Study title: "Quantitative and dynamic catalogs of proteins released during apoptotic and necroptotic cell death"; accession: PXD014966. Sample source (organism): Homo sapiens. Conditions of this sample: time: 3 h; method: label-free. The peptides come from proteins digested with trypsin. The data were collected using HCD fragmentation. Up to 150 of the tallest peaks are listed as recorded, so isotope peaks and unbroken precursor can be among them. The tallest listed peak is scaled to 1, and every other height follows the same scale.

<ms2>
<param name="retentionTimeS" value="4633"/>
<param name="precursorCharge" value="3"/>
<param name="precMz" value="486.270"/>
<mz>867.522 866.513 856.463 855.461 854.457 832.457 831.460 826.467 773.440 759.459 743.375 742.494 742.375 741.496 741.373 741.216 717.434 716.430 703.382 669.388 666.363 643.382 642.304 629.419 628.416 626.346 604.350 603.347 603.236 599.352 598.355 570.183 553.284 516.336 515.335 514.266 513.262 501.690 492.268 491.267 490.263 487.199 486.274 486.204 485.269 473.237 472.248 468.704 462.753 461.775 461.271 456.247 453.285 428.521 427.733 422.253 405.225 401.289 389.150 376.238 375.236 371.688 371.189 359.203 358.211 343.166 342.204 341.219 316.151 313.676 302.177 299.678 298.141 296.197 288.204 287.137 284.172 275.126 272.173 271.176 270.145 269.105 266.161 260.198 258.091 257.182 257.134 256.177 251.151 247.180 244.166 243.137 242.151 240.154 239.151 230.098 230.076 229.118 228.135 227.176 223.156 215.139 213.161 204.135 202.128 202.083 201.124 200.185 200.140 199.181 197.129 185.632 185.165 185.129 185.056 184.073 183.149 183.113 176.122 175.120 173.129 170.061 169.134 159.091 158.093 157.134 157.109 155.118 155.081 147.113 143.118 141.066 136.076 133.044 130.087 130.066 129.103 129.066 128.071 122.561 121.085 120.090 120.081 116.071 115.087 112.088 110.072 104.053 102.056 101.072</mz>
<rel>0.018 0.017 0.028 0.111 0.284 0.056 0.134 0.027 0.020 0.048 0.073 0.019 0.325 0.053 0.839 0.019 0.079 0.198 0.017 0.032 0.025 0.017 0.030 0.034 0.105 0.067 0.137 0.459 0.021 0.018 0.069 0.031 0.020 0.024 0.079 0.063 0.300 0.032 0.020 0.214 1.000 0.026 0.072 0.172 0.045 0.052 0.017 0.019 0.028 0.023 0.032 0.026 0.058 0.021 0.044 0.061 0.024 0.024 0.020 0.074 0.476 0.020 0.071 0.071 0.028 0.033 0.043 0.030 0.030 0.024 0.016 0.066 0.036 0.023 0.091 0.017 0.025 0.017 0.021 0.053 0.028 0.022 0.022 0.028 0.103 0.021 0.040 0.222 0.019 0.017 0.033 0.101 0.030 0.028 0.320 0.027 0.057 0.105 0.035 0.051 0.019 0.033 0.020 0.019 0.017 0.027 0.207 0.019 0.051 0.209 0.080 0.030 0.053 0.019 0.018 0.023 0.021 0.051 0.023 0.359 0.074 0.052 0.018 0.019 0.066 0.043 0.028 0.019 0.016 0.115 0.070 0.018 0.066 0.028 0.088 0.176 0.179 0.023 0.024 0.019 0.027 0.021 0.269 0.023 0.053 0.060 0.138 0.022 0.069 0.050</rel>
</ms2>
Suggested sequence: VRPC(cam)IDLIDSLR (very high, 99%)
PTMs: carbamidomethylation on C4
Calculated mass: 1455.7868 Da
Share of listed intensity explained: 70%
Bonds covered: 9 of 11
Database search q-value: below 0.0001
Order not shown by the fragments: V1-R2, P3-C4
Peak assignments:
175.12 → y1
288.20 → y2
375.24 → y3
490.26 → y4
603.35 → y5
302.18 → y5++
716.43 → y6
831.46 → y7
256.18 → b2
513.26 → b4
257.13 → b4++
626.35 → b5
313.68 → b5++
741.37 → b6
371.19 → b6++
854.46 → b7
427.73 → b7++
157.11 → y1-H2O
158.09 → y1-NH3
271.18 → y2-NH3
358.21 → y3-NH3
472.25 → y4-H2O
473.24 → y4-NH3
239.15 → b2-NH3
120.08 → b2-NH3++
485.27 → a4
598.36 → a5
826.47 → a7
486.27 → parent+++
173.13 → int(SL-CO)
183.11 → int(SL-H2O)
199.18 → int(LI-CO)
201.12 → int(SL)
227.18 → int(LI)
229.12 → int(ID)
230.10 → int(PC(cam)-CO)
258.09 → int(PC(cam))
298.14 → int(IDS-H2O)
316.15 → int(IDS)
342.20 → int(IDL)
389.15 → int(C(cam)ID)
486.20 → int(PC(cam)ID)
112.09 → imm(R-NH3)
133.04 → imm(C(cam))
176.12 → y1 M+1
200.19 → int(LI-CO) M+1
202.13 → int(SL) M+1
240.15 → b2-NH3 M+1
257.18 → b2 M+1
371.69 → b6++ M+1
376.24 → y3 M+1
491.27 → y4 M+1
492.27 → y4 M+2
514.27 → b4 M+1
604.35 → y5 M+1
717.43 → y6 M+1
742.38 → b6 M+1
743.38 → b6 M+2
832.46 → y7 M+1
855.46 → b7 M+1
856.46 → b7 M+2